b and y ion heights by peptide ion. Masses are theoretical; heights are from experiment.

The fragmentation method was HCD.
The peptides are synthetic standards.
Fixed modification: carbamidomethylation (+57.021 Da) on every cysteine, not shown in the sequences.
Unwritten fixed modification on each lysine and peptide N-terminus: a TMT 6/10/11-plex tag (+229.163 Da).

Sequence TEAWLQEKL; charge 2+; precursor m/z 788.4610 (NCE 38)
<peaks>
ion at 331.2179, 0.39 b1
ion at 460.2605, 0.94 b2
ion at 489.3598, 0.60 y2
ion at 531.2976, 1.00 b3
ion at 618.4024, 0.47 y3
ion at 717.3769, 0.97 b4
ion at 722.9136, 0.57 b8 2+
ion at 746.4610, 0.73 y4
ion at 830.4610, 0.66 b5
ion at 859.5450, 0.66 y5
ion at 958.5195, 0.39 b6
ion at 1045.6244, 0.35 y6
ion at 1087.5621, 0.40 b7
ion at 1116.6615, 0.32 y7
ion at 1245.7041, 0.22 y8
</peaks>

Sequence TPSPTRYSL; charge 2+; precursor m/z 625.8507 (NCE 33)
<peaks>
ion at 132.1019, 0.03 y1
ion at 219.1339, 0.11 y2
ion at 320.1767, 0.02 y5 2+
ion at 331.2179, 0.89 b1
ion at 382.1973, 0.03 y3
ion at 435.2558, 0.29 b6 2+
ion at 515.3027, 0.23 b3
ion at 516.7874, 0.04 b7 2+
ion at 538.2984, 0.05 y4
ion at 560.3034, 0.14 b8 2+
ion at 713.4031, 0.07 b5
ion at 736.3988, 0.08 y6
ion at 823.4308, 0.04 y7
ion at 920.4836, 1.00 y8
</peaks>

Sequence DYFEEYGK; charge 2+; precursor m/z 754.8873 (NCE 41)
<peaks>
ion at 345.1971, 1.00 b1
ion at 376.2757, 0.32 y1
ion at 433.2972, 0.44 y2
ion at 508.2605, 0.41 b2
ion at 596.3605, 0.38 y3
ion at 655.3289, 0.30 b3
ion at 725.4031, 0.19 y4
ion at 784.3715, 0.37 b4
ion at 854.4457, 0.14 y5
ion at 913.4141, 0.38 b5
ion at 1001.5141, 0.09 y6
ion at 1076.4774, 0.10 b6
ion at 1133.4989, 0.05 b7
ion at 1164.5775, 0.11 y7
</peaks>

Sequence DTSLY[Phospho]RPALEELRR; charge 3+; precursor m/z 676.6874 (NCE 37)
<peaks>
ion at 175.1190, 1.00 y1
ion at 222.6557, 0.02 y3 2+
ion at 287.1770, 0.01 y4 2+
ion at 331.2201, 0.01 y2
ion at 345.1971, 0.19 b1
ion at 408.2403, 0.02 y6 2+
ion at 444.3041, 0.07 y3
ion at 446.2448, 0.05 b2
ion at 492.2853, 0.08 y8 2+
ion at 523.2495, 0.23 b6 2+
ion at 533.2769, 0.06 b3
ion at 573.3467, 0.04 y4
ion at 607.2944, 0.04 b8 2+
ion at 646.3609, 0.16 b4
ion at 663.8364, 0.04 b9 2+
ion at 702.3893, 0.01 y5
ion at 728.3577, 0.13 b10 2+
ion at 791.9087, 0.01 y12 2+
ion at 792.8790, 0.16 b11 2+
ion at 815.4734, 0.01 y6
ion at 842.4326, 0.04 y13 2+
ion at 849.4211, 0.05 b12 2+
ion at 889.3906, 0.04 b5
ion at 927.4716, 0.13 b13 2+
ion at 983.5632, 0.05 y8
</peaks>

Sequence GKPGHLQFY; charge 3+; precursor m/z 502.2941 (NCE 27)
<peaks>
ion at 182.0812, 0.10 y1
ion at 322.7284, 0.02 b2 2+
ion at 329.1496, 0.22 y2
ion at 399.7655, 0.10 b4 2+
ion at 457.2082, 0.03 y3
ion at 468.2950, 1.00 b5 2+
ion at 524.8370, 0.89 b6 2+
ion at 588.8663, 0.76 b7 2+
ion at 662.4005, 0.06 b8 2+
</peaks>

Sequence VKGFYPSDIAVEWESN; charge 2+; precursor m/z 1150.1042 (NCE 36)
<peaks>
ion at 133.0608, 0.04 y1
ion at 220.0928, 0.06 y2
ion at 329.2386, 0.03 b1
ion at 349.1354, 0.01 y3
ion at 535.2147, 0.02 y4
ion at 676.8843, 1.00 b8 2+
ion at 686.4965, 0.06 b2
ion at 733.4264, 0.44 b9 2+
ion at 743.5180, 0.03 b3
ion at 768.9449, 0.71 b10 2+
ion at 818.4792, 0.20 b11 2+
ion at 883.0005, 0.18 b12 2+
ion at 890.5864, 0.09 b4
ion at 1053.6498, 0.13 b5
ion at 1237.7345, 0.01 b7
ion at 1352.7615, 0.08 b8
ion at 1465.8456, 0.02 b9
ion at 1536.8827, 0.03 b10
</peaks>

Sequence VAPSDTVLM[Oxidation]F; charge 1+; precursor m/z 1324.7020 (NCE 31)
<peaks>
ion at 329.2386, 0.55 b1
ion at 400.2757, 0.83 b2
ion at 497.3285, 0.03 b3
ion at 525.2741, 0.04 y4
ion at 584.3605, 0.09 b4
ion at 699.3875, 1.00 b5
ion at 800.4351, 0.62 b6
ion at 899.5035, 0.89 b7
ion at 925.4335, 0.10 y8
ion at 996.4706, 0.10 y9
ion at 1012.5876, 0.77 b8
ion at 1159.6230, 0.13 b9
</peaks>

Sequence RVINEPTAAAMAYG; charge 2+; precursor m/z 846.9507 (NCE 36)
<peaks>
ion at 239.1026, 0.13 y2
ion at 310.1397, 0.02 y3
ion at 386.2713, 0.02 b1
ion at 485.3397, 0.01 b2
ion at 520.3085, 0.13 b7 2+
ion at 555.8271, 0.37 b8 2+
ion at 591.3456, 0.91 b9 2+
ion at 598.4238, 0.02 b3
ion at 626.8642, 1.00 b10 2+
ion at 692.3845, 0.21 b11 2+
ion at 712.4667, 0.02 b4
ion at 727.9030, 0.11 b12 2+
ion at 841.5093, 0.07 b5
ion at 1039.6097, 0.01 b7
ion at 1110.6469, 0.03 b8
ion at 1181.6840, 0.05 b9
ion at 1252.7211, 0.09 b10
ion at 1383.7616, 0.03 b11
ion at 1454.7987, 0.03 b12
</peaks>

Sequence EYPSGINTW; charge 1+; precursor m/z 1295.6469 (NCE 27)
<peaks>
ion at 306.1448, 0.02 y2
ion at 359.2128, 0.35 b1
ion at 420.1878, 0.02 y3
ion at 522.2761, 0.98 b2
ion at 619.3289, 0.11 b3
ion at 677.3253, 0.02 y6
ion at 706.3609, 0.33 b4
ion at 763.3824, 0.44 b5
ion at 774.3781, 0.84 y7
ion at 876.4664, 1.00 b6
ion at 937.4414, 0.65 y8
ion at 990.5094, 0.69 b7
ion at 1091.5570, 0.78 b8
</peaks>

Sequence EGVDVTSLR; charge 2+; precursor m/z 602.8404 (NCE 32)
<peaks>
ion at 175.1190, 0.44 y1
ion at 288.2030, 0.05 y2
ion at 359.2128, 0.17 b1
ion at 375.2350, 0.03 y3
ion at 416.2343, 0.08 b2
ion at 476.2827, 0.04 y4
ion at 515.3027, 0.11 b3
ion at 575.3511, 0.81 y5
ion at 630.3297, 1.00 b4
ion at 690.3781, 0.08 y6
ion at 729.3980, 0.19 b5
ion at 789.4465, 0.03 y7
ion at 830.4457, 0.17 b6
ion at 846.4680, 0.23 y8
ion at 917.4777, 0.18 b7
ion at 1030.5618, 0.11 b8
</peaks>

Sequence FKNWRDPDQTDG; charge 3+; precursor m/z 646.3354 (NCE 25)
<peaks>
ion at 191.0663, 0.13 y2
ion at 292.1139, 0.07 y3
ion at 420.1725, 0.11 y4
ion at 424.7733, 0.07 b3 2+
ion at 595.8636, 0.07 b5 2+
ion at 632.2522, 0.38 y6
ion at 653.3770, 1.00 b6 2+
ion at 759.4169, 0.31 b8 2+
ion at 780.8839, 0.07 y11 2+
ion at 823.4462, 0.16 b9 2+
ion at 873.9700, 0.09 b10 2+
</peaks>

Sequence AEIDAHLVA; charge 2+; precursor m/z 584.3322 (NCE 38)
<peaks>
ion at 189.1234, 0.02 y2
ion at 301.2073, 0.03 b1
ion at 430.2499, 0.07 b2
ion at 433.7321, 1.00 b6 2+
ion at 434.2322, 0.34 y8 2+
ion at 439.2664, 0.01 y4
ion at 490.2741, 0.10 b7 2+
ion at 539.8083, 0.01 b8 2+
ion at 543.3340, 0.03 b3
ion at 658.3609, 0.36 b4
ion at 729.3980, 0.77 b5
ion at 866.4570, 0.04 b6
ion at 867.4570, 0.02 y8
</peaks>

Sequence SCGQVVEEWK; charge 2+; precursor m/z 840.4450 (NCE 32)
<peaks>
ion at 317.2022, 0.41 b1
ion at 376.2757, 0.96 y1
ion at 477.2329, 0.28 b2
ion at 534.2543, 0.19 b3
ion at 562.3550, 0.98 y2
ion at 662.3129, 0.92 b4
ion at 691.3976, 0.61 y3
ion at 761.3813, 1.00 b5
ion at 820.4402, 0.77 y4
ion at 860.4498, 0.67 b6
ion at 919.5087, 0.68 y5
ion at 989.4924, 0.72 b7
ion at 1018.5771, 0.33 y6
ion at 1118.5349, 0.91 b8
ion at 1146.6356, 0.07 y7
ion at 1203.6571, 0.25 y8
ion at 1304.6143, 0.24 b9
ion at 1363.6877, 0.24 y9
</peaks>

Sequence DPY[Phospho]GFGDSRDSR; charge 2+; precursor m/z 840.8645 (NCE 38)
<peaks>
ion at 175.1190, 0.06 y1
ion at 262.1510, 0.46 y2
ion at 345.1971, 1.00 b1
ion at 377.1779, 0.07 y3
ion at 442.2499, 0.02 b2
ion at 498.7283, 0.02 y9 2+
ion at 620.3110, 0.23 y5
ion at 652.7791, 0.01 b9 2+
ion at 668.7695, 0.21 y11 2+
ion at 685.2796, 0.02 b3
ion at 710.2926, 0.02 b10 2+
ion at 742.3010, 0.02 b4
ion at 753.8086, 0.03 b11 2+
ion at 792.3595, 0.23 y7
ion at 889.3694, 0.02 b5
ion at 946.3909, 0.02 b6
ion at 996.4493, 0.01 y9
ion at 1061.4178, 0.12 b7
ion at 1336.5317, 0.09 y11
ion at 1419.5779, 0.02 b10
</peaks>